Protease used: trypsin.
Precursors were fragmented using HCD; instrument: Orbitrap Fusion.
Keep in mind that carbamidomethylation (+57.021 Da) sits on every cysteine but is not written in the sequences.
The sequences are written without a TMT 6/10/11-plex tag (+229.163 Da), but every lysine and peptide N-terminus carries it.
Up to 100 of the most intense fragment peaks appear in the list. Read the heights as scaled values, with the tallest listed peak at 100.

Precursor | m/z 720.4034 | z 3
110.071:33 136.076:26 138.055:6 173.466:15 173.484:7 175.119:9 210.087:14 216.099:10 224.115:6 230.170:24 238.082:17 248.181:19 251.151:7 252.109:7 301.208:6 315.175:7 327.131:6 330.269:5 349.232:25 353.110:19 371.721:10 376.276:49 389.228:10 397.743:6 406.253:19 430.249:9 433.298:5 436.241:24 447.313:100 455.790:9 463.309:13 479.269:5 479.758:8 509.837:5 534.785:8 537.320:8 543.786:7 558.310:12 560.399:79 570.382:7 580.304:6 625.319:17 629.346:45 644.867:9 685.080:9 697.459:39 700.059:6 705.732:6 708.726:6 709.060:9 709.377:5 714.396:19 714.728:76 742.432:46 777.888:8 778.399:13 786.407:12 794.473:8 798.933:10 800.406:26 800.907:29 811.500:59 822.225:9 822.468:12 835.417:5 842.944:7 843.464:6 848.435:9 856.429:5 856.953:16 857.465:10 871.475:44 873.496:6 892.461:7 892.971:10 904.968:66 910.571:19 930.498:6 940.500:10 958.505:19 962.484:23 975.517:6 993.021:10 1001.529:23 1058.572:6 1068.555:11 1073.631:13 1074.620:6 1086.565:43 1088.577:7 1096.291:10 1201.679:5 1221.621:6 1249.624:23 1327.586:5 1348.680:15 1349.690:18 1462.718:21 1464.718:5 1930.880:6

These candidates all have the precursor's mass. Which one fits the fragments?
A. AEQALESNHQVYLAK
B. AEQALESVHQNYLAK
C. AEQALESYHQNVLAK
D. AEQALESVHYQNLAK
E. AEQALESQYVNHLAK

AEQALESQYVNHLAK, choice E.

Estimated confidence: very strong
Peak labels:
| m/z | ion |
|---|---|
| 110.07 | imm(H) |
| 136.08 | imm(Y) |
| 216.10 | SQ internal |
| 224.12 | NH-CO internal |
| 230.17 | cleaved tag |
| 251.15 | HL internal |
| 252.11 | NH internal |
| 301.21 | b1 |
| 349.23 | y4++ |
| 376.28 | y1 |
| 397.74 | y5-NH3++ |
| 406.25 | y5++ |
| 430.25 | b2 |
| 447.31 | y2 |
| 455.79 | y6++ |
| 537.32 | y7++ |
| 558.31 | b3 |
| 560.40 | y3 |
| 629.35 | b4 |
| 644.87 | y9++ |
| 697.46 | y4 |
| 709.38 | y10++ |
| 714.40 | parent-H2O+++ |
| 714.73 | parent-NH3+++ |
| 742.43 | b5 |
| 794.47 | y5-NH3 |
| 800.41 | b12++ |
| 800.91 | b12++ M+1 |
| 811.50 | y5 |
| 848.44 | b13-NH3++ |
| 856.95 | b13++ |
| 871.48 | b6 |
| 892.46 | b14++ |
| 910.57 | y6 |
| 940.50 | b7-H2O |
| 958.51 | b7 |
| 1058.57 | a8 |
| 1068.56 | b8-H2O |
| 1073.63 | y7 |
| 1086.57 | b8 |
| 1201.68 | y8 |
| 1249.62 | b9 |
| 1348.68 | b10 |
| 1349.69 | b10 M+1 |
| 1462.72 | b11 |